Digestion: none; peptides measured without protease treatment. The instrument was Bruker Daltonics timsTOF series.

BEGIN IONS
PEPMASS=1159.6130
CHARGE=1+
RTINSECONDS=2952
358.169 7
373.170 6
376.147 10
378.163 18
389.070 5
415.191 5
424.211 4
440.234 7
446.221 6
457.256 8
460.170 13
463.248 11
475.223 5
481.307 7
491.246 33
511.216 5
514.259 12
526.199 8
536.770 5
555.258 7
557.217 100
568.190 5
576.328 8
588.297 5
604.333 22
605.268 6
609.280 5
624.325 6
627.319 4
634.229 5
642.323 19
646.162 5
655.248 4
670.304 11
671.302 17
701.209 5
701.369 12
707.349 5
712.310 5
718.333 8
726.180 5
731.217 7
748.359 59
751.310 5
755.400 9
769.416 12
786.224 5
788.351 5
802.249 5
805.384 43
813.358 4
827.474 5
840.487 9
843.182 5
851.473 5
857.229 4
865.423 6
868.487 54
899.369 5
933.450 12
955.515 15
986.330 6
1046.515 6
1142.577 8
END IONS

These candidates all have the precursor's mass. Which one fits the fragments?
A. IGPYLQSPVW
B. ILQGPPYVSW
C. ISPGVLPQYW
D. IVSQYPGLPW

Result: B, ILQGPPYVSW. b and y ions with a match: 2 for A, 7 for B, 2 for C and 2 for D.

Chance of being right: 99%
Ions assigned: y6+ = 748.359, y7+ +G = 805.384, y8+ +Q = 933.450, y9+ +L = 1046.515, b7+ = 769.416, b8+ +V = 868.487, b9+ +S = 955.515, b8-NH3+ = 851.473, a8+ = 840.487, p-NH3+ = 1142.577, PPY internal = 358.169, GPPY internal = 415.191